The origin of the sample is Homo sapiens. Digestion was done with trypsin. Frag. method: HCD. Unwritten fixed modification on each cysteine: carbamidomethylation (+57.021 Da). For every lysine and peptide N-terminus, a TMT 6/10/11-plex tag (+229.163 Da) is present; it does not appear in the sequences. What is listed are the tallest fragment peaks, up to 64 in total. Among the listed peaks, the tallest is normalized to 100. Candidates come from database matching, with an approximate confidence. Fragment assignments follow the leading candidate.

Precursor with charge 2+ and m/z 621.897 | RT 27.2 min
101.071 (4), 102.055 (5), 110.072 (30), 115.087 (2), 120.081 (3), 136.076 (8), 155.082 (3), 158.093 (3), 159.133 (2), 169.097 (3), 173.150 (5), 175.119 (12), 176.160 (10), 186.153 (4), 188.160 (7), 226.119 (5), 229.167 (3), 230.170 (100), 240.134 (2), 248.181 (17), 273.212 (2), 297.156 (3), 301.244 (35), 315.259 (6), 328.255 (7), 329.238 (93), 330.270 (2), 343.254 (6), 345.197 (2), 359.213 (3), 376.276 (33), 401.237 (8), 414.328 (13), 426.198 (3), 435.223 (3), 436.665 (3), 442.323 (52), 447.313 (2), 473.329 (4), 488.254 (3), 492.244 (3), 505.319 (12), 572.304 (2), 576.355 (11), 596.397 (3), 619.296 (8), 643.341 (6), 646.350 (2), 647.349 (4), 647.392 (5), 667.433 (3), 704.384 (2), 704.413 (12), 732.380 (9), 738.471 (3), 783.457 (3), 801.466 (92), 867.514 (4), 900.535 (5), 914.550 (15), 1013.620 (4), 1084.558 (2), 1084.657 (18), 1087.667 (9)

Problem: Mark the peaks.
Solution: whole tag 230.170 | b1 329.238 | y6 801.466 | b2 442.323 | a1 301.244 | y1 376.276 | y7 914.550 | a2 414.328 | y5 704.413 | y2 505.319 | y3 576.355 | y6²⁺ 401.237 | E immonium 102.055 | int(PGA) 226.119 | y4 647.392 | b7 867.514 | b6 738.471 | b4 596.397 | int(PGAAE) 426.198 | y6-H2O 783.457 | int(PGAA) 297.156 | b5 667.433 | int(PG) 155.082

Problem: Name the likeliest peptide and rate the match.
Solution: VIPGAAEK
Match confidence: 99%

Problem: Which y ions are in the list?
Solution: y1, y2, y3, y4, y5, y6 and y7.

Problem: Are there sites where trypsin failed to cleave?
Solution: The peptide contains none.

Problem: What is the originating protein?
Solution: Septin-2 (SEPTIN2, Q15019), residues 67 to 74.